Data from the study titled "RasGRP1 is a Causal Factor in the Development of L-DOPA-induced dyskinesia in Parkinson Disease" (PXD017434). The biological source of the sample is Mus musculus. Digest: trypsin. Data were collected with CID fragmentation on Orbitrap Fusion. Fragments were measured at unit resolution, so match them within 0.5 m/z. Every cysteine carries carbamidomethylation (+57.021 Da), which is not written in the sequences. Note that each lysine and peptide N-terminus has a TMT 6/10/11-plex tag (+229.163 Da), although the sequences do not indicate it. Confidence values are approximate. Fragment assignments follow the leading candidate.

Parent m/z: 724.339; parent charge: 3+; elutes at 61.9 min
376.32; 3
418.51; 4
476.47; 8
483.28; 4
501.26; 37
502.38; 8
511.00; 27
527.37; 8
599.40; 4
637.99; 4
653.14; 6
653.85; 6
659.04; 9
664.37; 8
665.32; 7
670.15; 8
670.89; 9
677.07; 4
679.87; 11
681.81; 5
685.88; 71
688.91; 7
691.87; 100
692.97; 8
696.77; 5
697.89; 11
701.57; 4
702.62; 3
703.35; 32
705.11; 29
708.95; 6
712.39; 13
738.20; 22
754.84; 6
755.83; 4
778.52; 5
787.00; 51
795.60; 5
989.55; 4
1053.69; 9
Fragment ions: 376.32 y1 | 476.47 b6++ | 501.26 b3-H3PO4 | 502.38 b3-H3PO4 M+1 | 511.00 b7-H3PO4++ | 527.37 y8++ | 679.87 y10-H2O++ | 688.91 y10++ | 691.87 precursor-H3PO4+++ | 708.95 b11++ | 738.20 y11++ or y12-H3PO4++ | 787.00 y12++ | 1053.69 y8
Candidate: TST[Phospho]PVRS[Phospho]PGGSTMM[Oxidation]K, 0.45; else TST[Phospho]PVRS[Phospho]PGGSTM[Oxidation]MK, 0.35; else TS[Phospho]TPVRS[Phospho]PGGSTMM[Oxidation]K, 0.10; else T[Phospho]STPVRS[Phospho]PGGSTMM[Oxidation]K, 0.05
The doubt is over which residue is modified.
Protein: Paralemmin-1 (Palm, Q9Z0P4)
Position in protein: 151-165
Taxon: Mus musculus